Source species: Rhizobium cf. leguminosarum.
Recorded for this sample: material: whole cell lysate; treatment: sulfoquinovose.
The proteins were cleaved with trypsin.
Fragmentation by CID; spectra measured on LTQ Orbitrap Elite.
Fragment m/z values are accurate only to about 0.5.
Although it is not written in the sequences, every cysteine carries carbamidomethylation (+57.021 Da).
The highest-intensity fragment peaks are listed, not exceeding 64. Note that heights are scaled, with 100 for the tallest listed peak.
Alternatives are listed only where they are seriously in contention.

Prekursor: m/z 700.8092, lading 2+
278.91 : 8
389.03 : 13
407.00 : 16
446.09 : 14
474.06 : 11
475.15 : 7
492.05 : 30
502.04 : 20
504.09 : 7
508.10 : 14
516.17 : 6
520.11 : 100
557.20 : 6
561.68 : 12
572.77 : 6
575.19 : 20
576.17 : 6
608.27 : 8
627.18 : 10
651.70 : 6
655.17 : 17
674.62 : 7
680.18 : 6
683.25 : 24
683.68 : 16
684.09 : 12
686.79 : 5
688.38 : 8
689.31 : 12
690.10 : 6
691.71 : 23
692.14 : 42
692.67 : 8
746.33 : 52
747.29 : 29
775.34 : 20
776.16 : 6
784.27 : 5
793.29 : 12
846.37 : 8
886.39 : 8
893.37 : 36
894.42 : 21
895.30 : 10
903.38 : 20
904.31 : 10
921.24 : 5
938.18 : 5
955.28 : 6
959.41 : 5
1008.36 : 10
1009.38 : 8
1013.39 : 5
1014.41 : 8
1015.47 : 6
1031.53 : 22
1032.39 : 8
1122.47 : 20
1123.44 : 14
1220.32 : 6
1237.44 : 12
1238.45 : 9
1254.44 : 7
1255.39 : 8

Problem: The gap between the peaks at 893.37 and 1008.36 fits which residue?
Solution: The distance between the peaks is 114.99, which fits the residue mass of aspartate (D), 115.03.

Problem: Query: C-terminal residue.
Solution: Residue: lysine (K).

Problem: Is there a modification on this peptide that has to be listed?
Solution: No modification to report.

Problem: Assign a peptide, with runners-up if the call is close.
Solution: YDNDFGNEWLK
Certainty: high, 99%
Runners-up: none in contention

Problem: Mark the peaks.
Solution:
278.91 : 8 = b2
389.03 : 13 = ?
407.00 : 16 = ?
446.09 : 14 = y3
474.06 : 11 = ?
475.15 : 7 = ?
492.05 : 30 = ?
502.04 : 20 = ?
504.09 : 7 = ?
508.10 : 14 = b4
516.17 : 6 = ?
520.11 : 100 = ?
557.20 : 6 = y4-H2O
561.68 : 12 = y9(2+)
572.77 : 6 = ?
575.19 : 20 = y4
576.17 : 6 = y4 iso1
608.27 : 8 = ?
627.18 : 10 = a5
651.70 : 6 = ?
655.17 : 17 = b5
674.62 : 7 = ?
680.18 : 6 = ?
683.25 : 24 = ?
683.68 : 16 = ?
684.09 : 12 = ?
686.79 : 5 = ?
688.38 : 8 = ?
689.31 : 12 = y5
690.10 : 6 = ?
691.71 : 23 = ?
692.14 : 42 = precursor-H2O(2+)
692.67 : 8 = ?
746.33 : 52 = y6
747.29 : 29 = y6 iso1
775.34 : 20 = ?
776.16 : 6 = ?
784.27 : 5 = ?
793.29 : 12 = ?
846.37 : 8 = ?
886.39 : 8 = ?
893.37 : 36 = y7
894.42 : 21 = y7 iso1
895.30 : 10 = ?
903.38 : 20 = ?
904.31 : 10 = ?
921.24 : 5 = ?
938.18 : 5 = b8-NH3
955.28 : 6 = b8
959.41 : 5 = ?
1008.36 : 10 = y8
1009.38 : 8 = y8 iso1
1013.39 : 5 = ?
1014.41 : 8 = ?
1015.47 : 6 = ?
1031.53 : 22 = ?
1032.39 : 8 = ?
1122.47 : 20 = y9
1123.44 : 14 = y9 iso1
1220.32 : 6 = ?
1237.44 : 12 = y10 or b10-NH3
1238.45 : 9 = ?
1254.44 : 7 = b10
1255.39 : 8 = ?

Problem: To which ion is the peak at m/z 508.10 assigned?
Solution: Peak at m/z 508.10, assigned b4: the first 4 residues (YDND), charge 1+.